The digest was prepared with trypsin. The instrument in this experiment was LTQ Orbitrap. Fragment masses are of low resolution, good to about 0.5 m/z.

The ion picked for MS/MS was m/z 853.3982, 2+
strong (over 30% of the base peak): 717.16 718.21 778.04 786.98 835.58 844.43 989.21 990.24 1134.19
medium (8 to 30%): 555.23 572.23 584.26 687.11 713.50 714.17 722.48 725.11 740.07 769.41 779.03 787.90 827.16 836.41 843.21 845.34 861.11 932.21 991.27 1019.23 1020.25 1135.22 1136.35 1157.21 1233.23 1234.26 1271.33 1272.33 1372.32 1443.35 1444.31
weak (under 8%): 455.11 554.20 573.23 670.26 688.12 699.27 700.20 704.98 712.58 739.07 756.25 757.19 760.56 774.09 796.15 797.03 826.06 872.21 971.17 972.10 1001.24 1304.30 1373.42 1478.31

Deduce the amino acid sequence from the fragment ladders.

The precursor has m/z 853.3982 and charge 2+, which gives a neutral mass of 1704.782 Da.

y ladder, read from the C-terminal end, beginning with water plus a proton (19.018):
y ion 717.16: +698.14 = a gap that this step does not resolve
y ion 932.21: +215.05 = a gap that could be K/Q + S, or N + T
y ion 1019.23: +87.02 = S
y ion 1134.19: +114.96 = D
y ion 1233.23: +99.04 = V
y ion 1304.30: +71.07 = A
y ion 1478.31: +174.01 = a mass that would fit S + S
MH+ minus the last y ion: 227.48 = a gap that could be A + R, or K/Q + V, or L/I + N

The b ions, taken from the N-terminus, build up from a proton (1.007):
b ion 572.23: +571.22 = a gap that this step does not resolve
b ion 687.11: +114.88 = D
b ion 774.09: +86.98 = S
b ion 861.11: +87.02 = S
b ion 989.21: +128.10 = K/Q
b ion 1157.21: +168.00 = a gap that could be A + P
b ion 1271.33: +114.12 = N
b ion 1372.32: +100.99 = T
b ion 1443.35: +71.03 = A
Subtract the last b ion from the whole peptide (MH+, less water): 244.43 = a gap that could be D + E, or F + P, or L/I + M, or M(+15.99) + P

Result: [227.48][174.01]AVDSS(K/Q)[168.00]NTA[244.43], incomplete where a mass is shown.

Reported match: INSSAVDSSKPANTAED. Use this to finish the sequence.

IN accounts for the 227.48 gap (calc. 227.127).
SS accounts for the 174.01 gap (calc. 174.064).
PA accounts for the 168.00 gap (calc. 168.090).
ED accounts for the 244.43 gap (calc. 244.070).
The peptide's calculated mass is 1704.780 Da.

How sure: very high, 99%
Matched peaks:
- 717.16: y7
- 932.21: y9
- 1019.23: y10
- 1134.19: y11
- 1233.23: y12
- 1304.30: y13
- 1478.31: y15
- 572.23: b6
- 687.11: b7
- 774.09: b8
- 861.11: b9
- 989.21: b10
- 1157.21: b12
- 1271.33: b13
- 1372.32: b14
- 1443.35: b15
- 786.98: b16²⁺
- 700.20: y7-NH3
- 827.16: y8-H2O
- 1001.24: y10-H2O
- 455.11: b5-H2O
- 554.20: b6-H2O
- 555.23: b6-NH3
- 670.26: b7-NH3
- 756.25: b8-H2O
- 843.21: b9-H2O
- 971.17: b10-H2O
- 844.43: precursor-H2O²⁺
- 573.23: b6 13C
- 688.12: b7 13C
- 718.21: y7 13C
- 990.24: b10 13C
- 1020.25: y10 13C
- 1135.22: y11 13C
- 1234.26: y12 13C
- 1272.33: b13 13C
- 1444.31: b15 13C